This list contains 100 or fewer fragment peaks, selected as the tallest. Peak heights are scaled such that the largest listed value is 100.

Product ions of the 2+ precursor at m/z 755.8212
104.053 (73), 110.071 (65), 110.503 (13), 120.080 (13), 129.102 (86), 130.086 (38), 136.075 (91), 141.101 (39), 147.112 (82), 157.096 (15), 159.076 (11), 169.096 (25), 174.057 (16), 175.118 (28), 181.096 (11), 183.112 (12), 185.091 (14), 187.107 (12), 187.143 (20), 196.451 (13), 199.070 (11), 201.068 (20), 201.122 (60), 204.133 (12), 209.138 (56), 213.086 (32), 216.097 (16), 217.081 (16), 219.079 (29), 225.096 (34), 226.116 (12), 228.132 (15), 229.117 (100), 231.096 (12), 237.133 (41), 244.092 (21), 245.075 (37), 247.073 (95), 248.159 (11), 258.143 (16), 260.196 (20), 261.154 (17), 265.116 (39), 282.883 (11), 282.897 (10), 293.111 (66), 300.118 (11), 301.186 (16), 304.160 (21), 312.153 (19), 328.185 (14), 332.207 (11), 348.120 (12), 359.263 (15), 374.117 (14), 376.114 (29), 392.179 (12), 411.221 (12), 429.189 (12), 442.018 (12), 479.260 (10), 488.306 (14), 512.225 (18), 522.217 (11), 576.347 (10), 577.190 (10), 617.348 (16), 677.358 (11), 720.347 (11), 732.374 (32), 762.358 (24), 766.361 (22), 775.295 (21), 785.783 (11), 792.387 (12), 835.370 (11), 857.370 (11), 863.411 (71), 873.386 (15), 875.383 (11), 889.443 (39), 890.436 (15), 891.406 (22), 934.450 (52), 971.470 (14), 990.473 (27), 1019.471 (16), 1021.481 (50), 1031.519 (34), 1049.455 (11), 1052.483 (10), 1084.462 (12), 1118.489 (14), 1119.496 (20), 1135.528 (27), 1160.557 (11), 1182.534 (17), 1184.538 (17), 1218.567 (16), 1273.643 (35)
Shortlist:
1. MDENSAMDEEVIK 0.99
Mods: none
Formula: C60H99N15O26S2
Intensity explained: 32%
Backbone bonds with an ion: 11 of 12
Species: Sparus aurata
Measured neutral mass: 1509.628 Da
Residues the ladder does not order: M1-D2
Assignments: imm M at 104.053, y1-H2O at 129.102, y1-NH3 at 130.086, y1 at 147.112, a2 at 219.079, b2 at 247.073, y2 at 260.196, a3 at 348.120, y3 at 359.263, int DEE at 374.117, b3 at 376.114, y4 at 488.306, b5 at 577.190, y5 at 617.348, y6 at 732.374, y7 at 863.411, y8 at 934.450, y9 at 1021.481, y10-NH3 at 1118.489, y10-NH3 13C at 1119.496, y10 at 1135.528

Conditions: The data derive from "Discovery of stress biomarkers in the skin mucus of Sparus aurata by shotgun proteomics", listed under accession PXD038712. Sample: Sparus aurata. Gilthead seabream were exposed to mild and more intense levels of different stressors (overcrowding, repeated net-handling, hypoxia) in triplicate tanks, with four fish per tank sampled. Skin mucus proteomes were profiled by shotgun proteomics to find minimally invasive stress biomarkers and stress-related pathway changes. Recorded for this sample: material: skin mucus; treatment: repeated net-handling. The enzyme used for digestion was trypsin. MS instrument: Q Exactive.